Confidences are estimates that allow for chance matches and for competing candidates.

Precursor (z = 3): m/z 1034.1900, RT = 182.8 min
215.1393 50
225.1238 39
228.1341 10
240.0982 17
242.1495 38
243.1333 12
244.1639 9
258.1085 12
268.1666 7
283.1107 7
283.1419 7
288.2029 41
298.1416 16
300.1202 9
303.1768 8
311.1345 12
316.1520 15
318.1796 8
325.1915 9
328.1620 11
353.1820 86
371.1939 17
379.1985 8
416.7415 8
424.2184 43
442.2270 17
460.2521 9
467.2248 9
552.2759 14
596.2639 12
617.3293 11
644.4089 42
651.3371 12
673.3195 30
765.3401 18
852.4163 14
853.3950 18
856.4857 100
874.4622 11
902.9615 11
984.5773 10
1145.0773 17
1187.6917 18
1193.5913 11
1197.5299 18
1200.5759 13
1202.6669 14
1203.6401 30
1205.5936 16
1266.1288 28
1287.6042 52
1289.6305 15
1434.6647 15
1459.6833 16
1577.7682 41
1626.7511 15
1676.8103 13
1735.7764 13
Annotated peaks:
* 288.2029 = y2 +LR
* 644.4089 = y6
* 856.4857 = y8 +PD
* 984.5773 = y9 +K
* 1202.6669 = y11 +MS
* 1577.7682 = y14 +EMD
* 1676.8103 = y15 +V
* 902.9615 = y16 2+ +Q
* 1145.0773 = y20 2+
* 243.1333 = b2 +EL
* 371.1939 = b3 +Q
* 442.2270 = b4 +A
* 1200.5759 = y21-NH3 2+
* 225.1238 = b2-H2O
* 353.1820 = b3-H2O
* 424.2184 = b4-H2O
* 552.2759 = b5-H2O
* 215.1393 = a2
* 228.1341 = int(QV)
* 240.0982 = int(QE-H2O)
* 242.1495 = int(LQ)
* 258.1085 = int(QE)
* 328.1620 = int(QAQ)
Rank 1: ELQAQLQEQQVQVEMDMSKPDLTAALR at M+1
Certainty: fair, 80%
Competing matches: ELQAQLQ(deam)EQQVQVEMDMSKPDLTAALR, speculative, 5%
Taxon: Homo sapiens
Observed mass: 3099.548 Da (M+1 peak)

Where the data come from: The sample material stems from Homo sapiens. Enzymatic digestion was performed using trypsin. Acquired with HCD fragmentation.